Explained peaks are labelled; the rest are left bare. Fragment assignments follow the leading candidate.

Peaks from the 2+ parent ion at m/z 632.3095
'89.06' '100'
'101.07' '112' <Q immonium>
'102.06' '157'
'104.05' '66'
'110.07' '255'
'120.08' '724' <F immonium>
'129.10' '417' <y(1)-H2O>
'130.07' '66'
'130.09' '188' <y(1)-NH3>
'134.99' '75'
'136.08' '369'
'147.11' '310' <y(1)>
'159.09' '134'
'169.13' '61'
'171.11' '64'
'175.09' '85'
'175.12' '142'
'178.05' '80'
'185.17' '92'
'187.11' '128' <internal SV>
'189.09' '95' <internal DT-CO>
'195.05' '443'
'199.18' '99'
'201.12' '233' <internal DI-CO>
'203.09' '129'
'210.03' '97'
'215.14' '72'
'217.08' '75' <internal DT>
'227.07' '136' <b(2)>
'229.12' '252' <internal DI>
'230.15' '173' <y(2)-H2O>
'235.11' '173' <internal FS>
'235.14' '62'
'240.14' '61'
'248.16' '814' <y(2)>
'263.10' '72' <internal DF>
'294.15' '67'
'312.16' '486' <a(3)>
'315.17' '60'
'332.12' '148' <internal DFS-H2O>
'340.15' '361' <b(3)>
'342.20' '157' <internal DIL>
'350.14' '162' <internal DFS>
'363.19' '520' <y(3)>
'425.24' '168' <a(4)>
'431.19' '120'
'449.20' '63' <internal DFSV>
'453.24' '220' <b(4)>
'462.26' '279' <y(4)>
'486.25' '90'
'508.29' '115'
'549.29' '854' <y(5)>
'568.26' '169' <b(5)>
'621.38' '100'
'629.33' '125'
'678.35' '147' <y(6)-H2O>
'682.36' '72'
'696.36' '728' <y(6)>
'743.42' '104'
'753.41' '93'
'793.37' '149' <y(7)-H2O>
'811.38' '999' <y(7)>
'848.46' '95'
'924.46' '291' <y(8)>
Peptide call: [-17.0265]-QDILDFSVDTK
Confidence: 0.99
Mods: cyclisation to pyroglutamate on the N-terminus; Formula: C56H86N12O21; Theoretical neutral mass: 1262.6030 Da; Mass error: +1.1 ppm; Protein: Translation initiation factor eIF2B subunit alpha (FUG_LOCUS18804, A0A2H3GVL6); Residues: 279-289; Protein's organism: Gibberella zeae; Precursor neutral mass: 1262.604 Da

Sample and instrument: The sample analysed here came from Fusarium graminearum. Experimental condition: extract: stress granule-enriched fraction. The digest was prepared with trypsin. Measured on Q Exactive.